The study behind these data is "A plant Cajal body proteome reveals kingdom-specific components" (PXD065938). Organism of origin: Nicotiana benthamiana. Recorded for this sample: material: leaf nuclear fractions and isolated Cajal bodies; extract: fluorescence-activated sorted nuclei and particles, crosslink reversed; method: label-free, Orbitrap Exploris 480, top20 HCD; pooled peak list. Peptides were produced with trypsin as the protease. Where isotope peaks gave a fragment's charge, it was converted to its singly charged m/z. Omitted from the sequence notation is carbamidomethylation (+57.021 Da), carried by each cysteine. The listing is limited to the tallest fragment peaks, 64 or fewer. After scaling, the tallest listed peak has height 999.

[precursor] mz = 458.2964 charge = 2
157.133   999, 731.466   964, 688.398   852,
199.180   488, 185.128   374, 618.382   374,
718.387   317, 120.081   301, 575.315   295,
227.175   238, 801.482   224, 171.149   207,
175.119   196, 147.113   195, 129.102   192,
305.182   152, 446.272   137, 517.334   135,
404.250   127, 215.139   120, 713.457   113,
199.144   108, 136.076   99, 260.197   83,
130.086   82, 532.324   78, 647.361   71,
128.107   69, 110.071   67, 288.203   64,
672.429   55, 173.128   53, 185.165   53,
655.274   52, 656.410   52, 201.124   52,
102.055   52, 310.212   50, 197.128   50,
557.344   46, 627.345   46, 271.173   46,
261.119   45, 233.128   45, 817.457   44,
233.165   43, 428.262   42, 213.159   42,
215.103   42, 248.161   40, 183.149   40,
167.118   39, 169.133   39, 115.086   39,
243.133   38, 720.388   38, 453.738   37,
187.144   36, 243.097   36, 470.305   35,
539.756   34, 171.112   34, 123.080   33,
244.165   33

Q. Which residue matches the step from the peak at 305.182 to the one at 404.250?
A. The gap is 99.068, which matches valine (V), residue mass 99.068.

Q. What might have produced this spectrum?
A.
1) AILTLVGTK (very high)

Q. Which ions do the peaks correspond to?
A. y1-H2O 129.102; y1-NH3 130.086; y1 147.113; a2 157.133; b2-H2O 167.118; b2 185.128; y2 248.161; y3 305.182; y4 404.250; y5 517.334; y6 618.382; y7-H2O 713.457; y7 731.466

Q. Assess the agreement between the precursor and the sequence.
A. Against the calculated m/z of 458.2973, the error is -2.0 ppm.

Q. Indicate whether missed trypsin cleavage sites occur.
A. It has none.

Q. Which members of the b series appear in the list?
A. b2.